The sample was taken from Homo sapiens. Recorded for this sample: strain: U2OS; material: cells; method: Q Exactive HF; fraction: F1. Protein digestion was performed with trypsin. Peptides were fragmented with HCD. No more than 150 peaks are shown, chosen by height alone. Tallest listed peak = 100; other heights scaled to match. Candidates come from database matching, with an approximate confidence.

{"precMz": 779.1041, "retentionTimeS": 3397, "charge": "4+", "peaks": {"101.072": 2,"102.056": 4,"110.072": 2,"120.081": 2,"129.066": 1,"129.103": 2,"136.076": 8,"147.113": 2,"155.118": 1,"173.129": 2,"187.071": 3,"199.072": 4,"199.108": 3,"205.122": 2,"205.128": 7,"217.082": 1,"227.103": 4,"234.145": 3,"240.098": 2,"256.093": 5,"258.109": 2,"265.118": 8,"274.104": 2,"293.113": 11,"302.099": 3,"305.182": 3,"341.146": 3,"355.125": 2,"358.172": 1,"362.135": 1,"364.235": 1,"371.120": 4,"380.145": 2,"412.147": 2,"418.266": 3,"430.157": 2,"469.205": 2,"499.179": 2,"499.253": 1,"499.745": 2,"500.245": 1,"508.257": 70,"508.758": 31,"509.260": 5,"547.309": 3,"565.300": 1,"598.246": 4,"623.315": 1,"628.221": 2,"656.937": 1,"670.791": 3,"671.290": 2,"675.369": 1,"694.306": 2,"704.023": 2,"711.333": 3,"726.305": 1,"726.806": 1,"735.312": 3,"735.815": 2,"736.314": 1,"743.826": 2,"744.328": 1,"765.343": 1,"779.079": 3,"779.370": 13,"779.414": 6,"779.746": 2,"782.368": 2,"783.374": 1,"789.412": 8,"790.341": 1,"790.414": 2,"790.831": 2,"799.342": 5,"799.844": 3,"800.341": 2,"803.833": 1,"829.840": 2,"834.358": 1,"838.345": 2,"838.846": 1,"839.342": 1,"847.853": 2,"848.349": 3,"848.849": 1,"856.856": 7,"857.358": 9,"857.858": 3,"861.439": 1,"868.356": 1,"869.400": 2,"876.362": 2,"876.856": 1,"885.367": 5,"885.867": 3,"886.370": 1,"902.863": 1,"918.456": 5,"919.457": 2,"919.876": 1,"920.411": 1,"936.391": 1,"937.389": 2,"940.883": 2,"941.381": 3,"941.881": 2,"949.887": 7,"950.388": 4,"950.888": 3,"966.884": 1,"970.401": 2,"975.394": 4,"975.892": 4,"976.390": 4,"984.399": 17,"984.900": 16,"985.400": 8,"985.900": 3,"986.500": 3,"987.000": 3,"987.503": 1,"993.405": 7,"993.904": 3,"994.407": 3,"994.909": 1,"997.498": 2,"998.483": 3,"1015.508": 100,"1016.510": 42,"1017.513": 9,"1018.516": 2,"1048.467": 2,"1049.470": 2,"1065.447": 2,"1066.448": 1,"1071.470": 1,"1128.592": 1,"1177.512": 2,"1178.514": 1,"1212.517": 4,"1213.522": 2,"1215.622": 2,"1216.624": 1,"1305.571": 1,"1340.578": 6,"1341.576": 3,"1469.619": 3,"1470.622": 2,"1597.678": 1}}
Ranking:
1. YESFC[Carbamidomethyl]LHQFQEQDGESIPENQELASK [firm, 99%]
Modifications: carbamidomethylation on C5
Molecular formula: C134H197N35O49S
Error: +4.9 ppm
Matched intensity: 84%
Bonds covered: 21 of 25
Organism: Homo sapiens
Marked peaks: 147.113 y(1), 234.145 y(2), 305.182 y(3), 418.266 y(4), 547.309 y(5), 675.369 y(6), 789.412 y(7), 918.456 y(8), 1015.508 y(9), 508.257 y(9)++, 1128.592 y(10), 1215.622 y(11), 293.113 b(2), 380.145 b(3), 937.389 b(7), 1065.447 b(8), 1212.517 b(9), 1340.578 b(10), 670.791 b(10)++, 1469.619 b(11), 735.312 b(11)++, 1597.678 b(12), 799.342 b(12)++, 856.856 b(13)++, 885.367 b(14)++, 949.887 b(15)++, 993.405 b(16)++, 129.103 y(1)-H2O, 997.498 y(9)-H2O, 998.483 y(9)-NH3, 499.253 y(9)-H2O++, 499.745 y(9)-NH3++, 362.135 b(3)-H2O, 598.246 b(9)-NH3++, 726.305 b(11)-H2O++, 790.341 b(12)-H2O++, 790.831 b(12)-NH3++, 847.853 b(13)-H2O++, 848.349 b(13)-NH3++, 876.362 b(14)-H2O++, 940.883 b(15)-H2O++, 941.381 b(15)-NH3++, 984.399 b(16)-H2O++, 265.118 a(2), 187.071 GE internal, 199.072 ES-H2O internal, 199.108 PE-CO internal, 217.082 ES internal, 227.103 PE internal, 240.098 QE-H2O internal, 256.093 GES-H2O internal, 258.109 QE internal, 274.104 GES internal, 302.099 DGE internal, 341.146 PEN internal, 430.157 EQDG internal, 469.205 PENQ internal, 711.333 PENQEL internal, 101.072 imm Q, 102.056 imm E, 110.072 imm H, 120.081 imm F, 136.076 imm Y, 500.245 y(9)-NH3++ isotope, 508.758 y(9)++ isotope, 509.260 y(9)++ 2nd isotope, 671.290 b(10)++ isotope, 726.806 b(11)-H2O++ isotope, 735.815 b(11)++ isotope, 736.314 b(11)++ 2nd isotope, 790.414 y(7) isotope, 799.844 b(12)++ isotope, 800.341 b(12)++ 2nd isotope, 848.849 b(13)-NH3++ isotope, 857.358 b(13)++ isotope, 857.858 b(13)++ 2nd isotope, 876.856 b(14)-H2O++ isotope, 885.867 b(14)++ isotope, 886.370 b(14)++ 2nd isotope, 919.457 y(8) isotope, 941.881 b(15)-NH3++ isotope, 950.388 b(15)++ isotope, 950.888 b(15)++ 2nd isotope, 984.900 b(16)-H2O++ isotope, 985.400 b(16)-H2O++ 2nd isotope, 985.900 b(16)-H2O++ 3rd isotope, 993.904 b(16)++ isotope, 994.407 b(16)++ 2nd isotope, 994.909 b(16)++ 3rd isotope, 1016.510 y(9) isotope, 1017.513 y(9) 2nd isotope, 1018.516 y(9) 3rd isotope, 1066.448 b(8) isotope, 1213.522 b(9) isotope, 1216.624 y(11) isotope, 1341.576 b(10) isotope, 1470.622 b(11) isotope